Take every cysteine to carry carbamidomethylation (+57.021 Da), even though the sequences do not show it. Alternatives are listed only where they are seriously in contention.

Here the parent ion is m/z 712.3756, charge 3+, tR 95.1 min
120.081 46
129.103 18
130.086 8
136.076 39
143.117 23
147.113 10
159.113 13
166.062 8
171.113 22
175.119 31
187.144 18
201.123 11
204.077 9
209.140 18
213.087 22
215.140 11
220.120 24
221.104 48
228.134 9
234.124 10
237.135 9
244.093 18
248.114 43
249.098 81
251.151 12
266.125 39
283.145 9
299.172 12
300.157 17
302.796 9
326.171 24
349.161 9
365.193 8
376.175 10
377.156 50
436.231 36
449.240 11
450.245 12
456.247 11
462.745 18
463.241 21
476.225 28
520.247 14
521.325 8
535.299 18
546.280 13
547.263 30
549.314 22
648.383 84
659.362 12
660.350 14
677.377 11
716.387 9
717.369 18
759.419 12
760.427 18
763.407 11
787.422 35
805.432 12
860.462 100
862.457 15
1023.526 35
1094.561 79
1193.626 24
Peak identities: 860.46 = y8 | 648.38 = y6 | 249.10 = b2-NH3 | 1094.56 = y10 | 377.16 = b3-NH3 | 120.08 = imm(F) | 248.11 = b2-H2O | 136.08 = imm(Y) | 266.13 = b2 | 436.23 = y4 | 1023.53 = y9 | 787.42 = b8-H2O | 175.12 = y1 | 547.26 = b5-NH3 | 476.23 = b4-NH3 | 326.17 = internal PDL | 1193.63 = y11 | 143.12 = internal VA-CO | 171.11 = internal VA | 213.09 = internal PD | 717.37 = b7-NH3 | 209.14 = internal HV-CO | 535.30 = y5 | 462.75 = b9-H2O^2 | 660.35 = b6-NH3 | 546.28 = b5-H2O | 659.36 = b6-H2O | 299.17 = internal QVA | 805.43 = b8 | 677.38 = b6 | 763.41 = y7 | 376.18 = b3-H2O | 228.13 = internal QV | 716.39 = b7-H2O | 237.14 = internal HV | 365.19 = internal HQV
Possible peptides:
#1 QHQVAIGAHVAYPDLVGFGR (almost certain)
Calculated monoisotopic mass: 2134.1072 Da; Precursor error: -1.0 ppm; Matched intensity: 73%; Bond coverage: 12 of 19; Protein match: 5-oxoprolinase subunit A (pxpA, B4EWE9); Location: 56-75; Organism: Proteus mirabilis; Neutral mass: 2134.105 Da; Order taken from the database: Q1-H2, Q3-I6, G7-A8, G17-G19

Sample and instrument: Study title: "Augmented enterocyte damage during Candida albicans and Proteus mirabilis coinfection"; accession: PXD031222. Species listed for the study: Candida albicans and Proteus mirabilis HI4320. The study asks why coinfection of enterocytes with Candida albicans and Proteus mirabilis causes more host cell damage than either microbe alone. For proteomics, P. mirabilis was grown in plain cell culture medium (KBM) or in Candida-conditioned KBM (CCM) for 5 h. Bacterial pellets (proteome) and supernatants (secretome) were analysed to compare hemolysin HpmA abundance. Recorded for this sample: strain: HI4320; medium: KBM cell culture medium; treatment: none (unconditioned medium); time: 5 h. The sample was digested using trypsin. Analysis was carried out on Q Exactive HF.